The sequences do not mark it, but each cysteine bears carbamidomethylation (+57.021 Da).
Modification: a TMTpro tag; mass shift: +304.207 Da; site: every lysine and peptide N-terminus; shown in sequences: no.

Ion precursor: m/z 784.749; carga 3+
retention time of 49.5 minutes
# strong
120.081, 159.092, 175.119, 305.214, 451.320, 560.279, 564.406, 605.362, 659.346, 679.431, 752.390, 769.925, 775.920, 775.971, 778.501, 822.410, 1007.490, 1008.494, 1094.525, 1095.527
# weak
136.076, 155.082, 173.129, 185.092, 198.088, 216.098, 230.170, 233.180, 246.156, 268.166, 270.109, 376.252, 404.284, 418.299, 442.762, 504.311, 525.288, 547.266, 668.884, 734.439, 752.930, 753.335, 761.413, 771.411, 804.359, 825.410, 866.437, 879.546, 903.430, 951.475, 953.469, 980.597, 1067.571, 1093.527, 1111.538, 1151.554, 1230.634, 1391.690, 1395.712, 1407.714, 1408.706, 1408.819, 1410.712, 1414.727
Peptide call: AQTM[+15.9949]NSGTFNTTVDIK
Estimated confidence: confident
Lower-ranked matches: -
Formula: C88[13C]14H168N22[15N]4O34S
Calculated monoisotopic mass: 2351.2288 Da
Backbone bonds with an ion: 13 of 15
Termini: one end was not made by the enzyme
Residues the ladder does not order: G7-T8, F9-N10
Assignments: 120.081 [imm F]; 305.214 [intact tag]; 376.252 [b1+]; 451.320 [y1+]; 504.311 [b2+]; 564.406 [y2+]; 605.362 [b3+]; 679.431 [y3+]; 752.390 [b4+]; 778.501 [y4+]; 866.437 [b5+]; 879.546 [y5+]; 953.469 [b6+]; 980.597 [y6+]; 1093.527 [b8-H2O+]; 1111.538 [b8+]

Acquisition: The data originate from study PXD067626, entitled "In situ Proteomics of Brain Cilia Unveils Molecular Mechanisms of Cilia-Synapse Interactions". The biological source of the sample is Mus musculus. Experimental condition: extract: streptavidin-enriched biotinylated proteins; fraction: fraction 7. The enzyme used for digestion was trypsin. Method used for fragmentation: HCD.